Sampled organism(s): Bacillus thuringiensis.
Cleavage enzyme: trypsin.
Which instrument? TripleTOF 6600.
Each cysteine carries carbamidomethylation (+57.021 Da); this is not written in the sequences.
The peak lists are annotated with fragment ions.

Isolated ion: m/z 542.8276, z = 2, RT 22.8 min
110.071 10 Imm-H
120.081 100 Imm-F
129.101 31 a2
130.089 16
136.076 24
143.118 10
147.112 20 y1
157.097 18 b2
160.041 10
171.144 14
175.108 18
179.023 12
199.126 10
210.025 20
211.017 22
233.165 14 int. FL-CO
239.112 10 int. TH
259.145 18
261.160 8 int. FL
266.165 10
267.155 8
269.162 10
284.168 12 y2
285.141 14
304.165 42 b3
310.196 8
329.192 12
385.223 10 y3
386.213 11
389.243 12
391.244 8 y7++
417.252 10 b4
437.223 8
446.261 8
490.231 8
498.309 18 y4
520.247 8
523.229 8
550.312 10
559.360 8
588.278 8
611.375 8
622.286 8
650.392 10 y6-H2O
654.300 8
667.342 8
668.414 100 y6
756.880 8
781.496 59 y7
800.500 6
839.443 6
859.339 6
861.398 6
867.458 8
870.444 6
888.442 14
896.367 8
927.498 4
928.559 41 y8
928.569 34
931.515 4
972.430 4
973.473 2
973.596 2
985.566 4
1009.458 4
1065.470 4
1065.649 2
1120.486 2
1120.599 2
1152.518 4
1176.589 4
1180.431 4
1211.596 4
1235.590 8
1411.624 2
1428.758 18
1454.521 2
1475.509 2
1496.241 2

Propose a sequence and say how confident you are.
GVFLGILTHK [99%]

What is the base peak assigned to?
m/z 668.414 represents y6, namely the last 6 residues (GILTHK), charge 1+.

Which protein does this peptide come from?
CBS domain-containing protein (BT246_22650, A0AAP4QBE5), residues 104 to 113 (shared; other genes: 8).